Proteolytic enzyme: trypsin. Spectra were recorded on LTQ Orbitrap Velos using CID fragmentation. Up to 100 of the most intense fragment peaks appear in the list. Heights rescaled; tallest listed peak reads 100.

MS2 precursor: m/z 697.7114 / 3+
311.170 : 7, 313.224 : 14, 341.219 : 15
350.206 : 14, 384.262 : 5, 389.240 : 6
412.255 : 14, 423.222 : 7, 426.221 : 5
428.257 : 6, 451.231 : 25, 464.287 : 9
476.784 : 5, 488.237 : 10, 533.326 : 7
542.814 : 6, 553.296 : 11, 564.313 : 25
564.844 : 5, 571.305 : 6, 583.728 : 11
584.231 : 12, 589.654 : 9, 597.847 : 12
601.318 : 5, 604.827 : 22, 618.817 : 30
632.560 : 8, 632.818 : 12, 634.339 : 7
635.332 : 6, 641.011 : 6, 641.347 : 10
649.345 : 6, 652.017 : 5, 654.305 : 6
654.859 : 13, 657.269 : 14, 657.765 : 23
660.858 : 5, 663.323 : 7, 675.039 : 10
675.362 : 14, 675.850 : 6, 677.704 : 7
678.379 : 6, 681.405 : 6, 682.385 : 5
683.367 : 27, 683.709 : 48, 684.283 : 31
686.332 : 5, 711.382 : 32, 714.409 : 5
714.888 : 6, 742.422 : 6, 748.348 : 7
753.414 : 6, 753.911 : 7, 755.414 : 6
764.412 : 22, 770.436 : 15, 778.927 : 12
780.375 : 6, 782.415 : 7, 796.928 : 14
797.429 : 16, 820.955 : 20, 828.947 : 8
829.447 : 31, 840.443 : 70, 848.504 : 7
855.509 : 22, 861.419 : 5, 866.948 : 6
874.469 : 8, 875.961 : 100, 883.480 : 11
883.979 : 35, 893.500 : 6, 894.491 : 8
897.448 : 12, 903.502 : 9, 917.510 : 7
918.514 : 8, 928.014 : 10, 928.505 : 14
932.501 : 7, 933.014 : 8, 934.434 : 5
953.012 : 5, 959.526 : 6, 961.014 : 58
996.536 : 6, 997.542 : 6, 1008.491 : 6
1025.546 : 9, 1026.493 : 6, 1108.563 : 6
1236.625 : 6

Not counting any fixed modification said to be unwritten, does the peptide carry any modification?
Affirmative: deamidation on Q18.

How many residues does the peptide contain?
19 residues long.

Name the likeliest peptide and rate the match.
{"VAGLASSRLPLEDAFIFQ(deam)R": "98%"}

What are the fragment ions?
{"875.961": "y15²⁺", "840.443": "y14²⁺", "961.014": "y17²⁺", "711.382": "y5", "618.817": "y10²⁺", "451.231": "y3", "564.313": "y4", "855.509": "b9", "764.412": "b15²⁺", "820.955": "b16²⁺", "797.429": "y13²⁺ 13C", "341.219": "b4", "796.928": "y13²⁺", "313.224": "a4", "675.362": "y11²⁺", "412.255": "b5", "597.847": "b12²⁺", "897.448": "y7", "641.347": "y17³⁺ 13C", "894.491": "b17²⁺", "782.415": "y6", "533.326": "b11²⁺", "932.501": "y16²⁺", "753.911": "y12²⁺ 13C", "742.422": "b8", "1236.625": "y10", "428.257": "b9²⁺", "996.536": "y18²⁺", "753.414": "y12²⁺", "641.011": "y17³⁺", "755.414": "b15-H2O²⁺", "1026.493": "y8", "866.948": "y15-H2O²⁺", "384.262": "a5", "476.784": "b10²⁺"}